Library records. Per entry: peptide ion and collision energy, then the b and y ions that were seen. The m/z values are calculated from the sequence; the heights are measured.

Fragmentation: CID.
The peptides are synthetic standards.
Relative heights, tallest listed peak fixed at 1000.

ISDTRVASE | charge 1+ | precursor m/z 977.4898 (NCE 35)
573.2991|30 b5
662.3468|1000 y6
672.3675|20 b6
743.4046|10 b7
777.3737|30 y7
830.4366|30 b8

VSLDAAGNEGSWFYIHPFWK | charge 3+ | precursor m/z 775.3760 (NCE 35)
300.1918|20 b3
415.2187|50 b4
486.2558|30 b5
495.7634|20 y7(2+)
557.2930|50 b6
569.2977|20 y8(2+)
577.3133|60 y4
614.3144|10 b7
662.3373|20 y9(2+)
705.8533|20 y10(2+)
714.3722|60 y5
734.3641|100 y11(2+)
798.8853|40 y12(2+)
827.4563|20 y6
855.9068|130 y13(2+)
857.4000|50 b9
874.4073|20 b16(2+)
884.4175|1000 y14(2+)
919.9361|710 y15(2+)
955.4547|470 y16(2+)
990.5196|20 y7
996.4680|20 b18(2+)
1012.9681|710 y17(2+)
1069.5101|510 y18(2+)
1089.5076|20 b19(2+)
1113.0261|220 y19(2+)

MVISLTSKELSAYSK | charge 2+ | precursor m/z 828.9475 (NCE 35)
234.1448|20 y2
344.2002|40 b3
397.2082|140 y3
431.2323|80 b4
468.2453|110 y4
544.3163|50 b5
551.8124|20 b10(2+)
555.2773|200 y5
557.2930|60 y10(2+)
595.3285|20 b11(2+)
613.8350|70 y11(2+)
630.8470|20 b12(2+)
645.3640|60 b6
657.3510|390 y12(2+)
668.3614|180 y6
712.3787|30 b13(2+)
713.8930|1000 y13(2+)
732.3961|50 b7
755.8947|50 b14(2+)
763.4272|150 y14(2+)
797.4039|500 y7
860.4910|50 b8
925.4989|230 y8
989.5336|150 b9
1012.5309|520 y9
1102.6177|170 b10
1113.5786|900 y10
1189.6497|80 b11
1226.6627|220 y11
1260.6868|120 b12
1313.6947|370 y12
1423.7501|130 b13
1426.7788|150 y13
1510.7821|70 b14

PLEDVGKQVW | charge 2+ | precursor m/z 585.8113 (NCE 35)
205.0972|330 y1
211.1441|150 b2
304.1656|140 y2
340.1867|170 b3
416.2216|10 y7(2+)
432.2242|40 y3
434.2322|120 b8(2+)
455.2137|350 b4
480.7429|20 y8(2+)
483.7664|520 b9(2+)
537.2849|20 y9(2+)
554.2820|390 b5
560.3191|60 y4
611.3035|70 b6
617.3406|400 y5
716.4090|250 y6
739.3985|200 b7
831.4359|230 y7
867.4570|250 b8
960.4785|380 y8
966.5255|1000 b9
1073.5626|40 y9

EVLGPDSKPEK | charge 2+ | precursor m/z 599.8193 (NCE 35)
229.1183|130 b2
276.1554|40 y2
342.2024|60 b3
352.1847|10 y6(2+)
373.2082|230 y3
399.2238|70 b4
400.7111|140 y7(2+)
413.7189|40 b8(2+)
429.2218|280 y8(2+)
462.2453|40 b9(2+)
485.7638|1000 y9(2+)
496.2766|40 b5
501.3031|90 y4
526.7666|100 b10(2+)
535.2980|320 y10(2+)
588.3351|270 y5
611.3035|40 b6
698.3356|10 b7
703.3621|30 y6
800.4149|300 y7
826.4305|100 b8
857.4363|500 y8
923.4833|40 b9
970.5204|230 y9
1052.5259|220 b10
1069.5887|60 y10

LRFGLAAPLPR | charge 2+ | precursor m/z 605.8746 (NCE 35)
175.1190|82 y1
270.1924|144 b2
272.1717|134 y2
277.1765|21 y5(2+)
312.6950|21 y6(2+)
329.7054|31 b6(2+)
365.2239|31 b7(2+)
369.2371|21 y7(2+)
385.2558|93 y3
397.7478|21 y8(2+)
413.7503|52 b8(2+)
417.2609|62 b3
470.2924|41 b9(2+)
471.2820|41 y9(2+)
474.2823|72 b4
482.3085|381 y4
518.8187|196 b10(2+)
549.3326|227 y10(2+)
553.3456|464 y5
587.3664|227 b5
624.3828|433 y6
658.4035|124 b6
729.4406|402 b7
737.4669|175 y7
794.4883|454 y8
826.4934|82 b8
939.5775|639 b9
941.5567|1000 y9
1036.6302|155 b10

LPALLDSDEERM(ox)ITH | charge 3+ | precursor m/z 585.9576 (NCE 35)
211.1441|39 b2
257.1244|20 y2
282.1812|118 b3
395.2653|78 b4
401.6974|59 y6(2+)
466.2187|98 y7(2+)
508.3493|78 b5
517.2439|39 y4
523.7322|39 y8(2+)
567.2482|196 y9(2+)
623.3763|59 b6
624.7617|255 y10(2+)
673.3450|39 y5
681.3037|569 y11(2+)
693.8321|59 b12(2+)
710.4083|216 b7
737.8458|549 y12(2+)
750.3741|59 b13(2+)
773.3643|1000 y13(2+)
800.8980|98 b14(2+)
802.3876|39 y6
821.8907|373 y14(2+)
825.4352|39 b8
931.4302|20 y7
954.4778|59 b9

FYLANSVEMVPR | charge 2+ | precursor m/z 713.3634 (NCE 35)
272.1717|1000 y2
311.1390|500 b2
371.2401|410 y3
424.2231|370 b3
466.2369|30 y8(2+)
495.2602|200 b4
502.2806|400 y4
558.2975|300 y10(2+)
609.3031|170 b5
631.3232|1000 y5
639.8292|70 y11(2+)
696.3351|230 b6
730.3916|470 y6
795.4036|120 b7
817.4236|540 y7
924.4462|90 b8
931.4666|980 y8
1002.5037|970 y9
1055.4867|220 b9
1115.5878|710 y10
1154.5551|730 b10
1251.6078|40 b11

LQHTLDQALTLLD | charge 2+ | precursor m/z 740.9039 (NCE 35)
242.1499|11 b2
247.1288|69 y2
360.2129|46 y3
379.2088|11 b3
461.2606|80 y4
480.2565|23 b4
510.7773|57 b9(2+)
561.3011|299 b10(2+)
574.3447|57 y5
593.3406|46 b5
617.8431|1000 b11(2+)
620.3326|34 y11(2+)
645.3818|46 y6
674.3852|977 b12(2+)
684.3619|69 y12(2+)
708.3675|195 b6
773.4404|23 y7
836.4261|80 b7
888.4673|23 y8
907.4632|103 b8
1020.5472|322 b9
1121.5950|172 b10
1234.6790|161 b11

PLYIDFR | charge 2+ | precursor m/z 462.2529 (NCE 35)
175.1190|20 y1
211.1441|290 b2
322.1874|760 y2
374.2074|250 b3
413.7265|30 y6(2+)
437.2143|210 y3
487.2915|80 b4
550.2984|220 y4
602.3184|470 b5
713.3617|1000 y5
749.3868|20 b6
826.4457|110 y6